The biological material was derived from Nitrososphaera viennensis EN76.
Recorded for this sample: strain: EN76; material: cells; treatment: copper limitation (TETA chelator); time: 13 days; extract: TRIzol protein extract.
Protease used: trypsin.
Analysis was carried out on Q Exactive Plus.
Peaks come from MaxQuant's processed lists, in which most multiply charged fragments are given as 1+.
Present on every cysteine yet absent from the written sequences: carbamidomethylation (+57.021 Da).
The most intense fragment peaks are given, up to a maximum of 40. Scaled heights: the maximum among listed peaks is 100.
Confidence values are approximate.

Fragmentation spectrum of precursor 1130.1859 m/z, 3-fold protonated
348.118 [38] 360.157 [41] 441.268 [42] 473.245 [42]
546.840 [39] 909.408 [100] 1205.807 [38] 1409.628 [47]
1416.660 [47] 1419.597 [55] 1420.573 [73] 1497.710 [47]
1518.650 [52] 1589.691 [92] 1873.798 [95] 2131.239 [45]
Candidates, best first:
1. LVLDMLDGSNSVGDVHFAVSEMYGEFSAEGGR, tentative, 60%
2. anything else, tentative, 40%
Neutral mass: 3387.536 Da
Explained peaks: [(909.408, "y9"), (1873.798, "y17"), (1589.691, "y15"), (1419.597, "y13"), (1518.650, "y14"), (1497.710, "b15-H2O"), (1416.660, "b14"), (441.268, "b4"), (473.245, "LDML internal"), (360.157, "LDM internal")]